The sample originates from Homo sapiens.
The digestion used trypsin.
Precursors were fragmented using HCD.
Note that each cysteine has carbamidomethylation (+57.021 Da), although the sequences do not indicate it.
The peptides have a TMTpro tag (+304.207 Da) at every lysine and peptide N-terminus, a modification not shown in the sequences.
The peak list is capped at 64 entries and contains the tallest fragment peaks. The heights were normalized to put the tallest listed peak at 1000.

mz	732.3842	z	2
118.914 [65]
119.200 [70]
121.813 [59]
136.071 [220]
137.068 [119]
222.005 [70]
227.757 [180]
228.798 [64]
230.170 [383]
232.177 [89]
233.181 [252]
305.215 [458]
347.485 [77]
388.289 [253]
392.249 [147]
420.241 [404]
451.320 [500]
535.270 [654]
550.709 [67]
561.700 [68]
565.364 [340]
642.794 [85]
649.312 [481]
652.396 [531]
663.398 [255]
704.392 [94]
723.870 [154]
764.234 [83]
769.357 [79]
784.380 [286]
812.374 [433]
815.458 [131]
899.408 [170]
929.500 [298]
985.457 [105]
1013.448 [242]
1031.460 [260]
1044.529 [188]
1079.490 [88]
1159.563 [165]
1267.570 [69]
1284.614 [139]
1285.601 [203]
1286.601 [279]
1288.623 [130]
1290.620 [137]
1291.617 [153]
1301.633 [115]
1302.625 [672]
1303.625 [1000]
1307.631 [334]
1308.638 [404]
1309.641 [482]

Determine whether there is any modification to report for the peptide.
None to report.

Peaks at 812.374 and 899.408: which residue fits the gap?
The distance between the peaks is 87.034, which fits the residue mass of serine (S), 87.032.

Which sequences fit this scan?
DDNYSNK
Confidence in the match: 99%
Other possibilities: none

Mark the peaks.
305.215 → intact tag
392.249 → a(1)
420.241 → b(1)
451.320 → y(1)
535.270 → b(2)
565.364 → y(2)
649.312 → b(3)
652.396 → y(3)
723.870 → precursor-NH3 2+
784.380 → a(4)
812.374 → b(4)
815.458 → y(4)
899.408 → b(5)
929.500 → y(5)
985.457 → a(6)
1013.448 → b(6)
1044.529 → y(6)

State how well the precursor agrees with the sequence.
Against the calculated m/z of 732.3847, the error is -0.7 ppm.

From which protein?
Mitochondrial ribonuclease P catalytic subunit (PRORP, O15091), residues 294 to 300.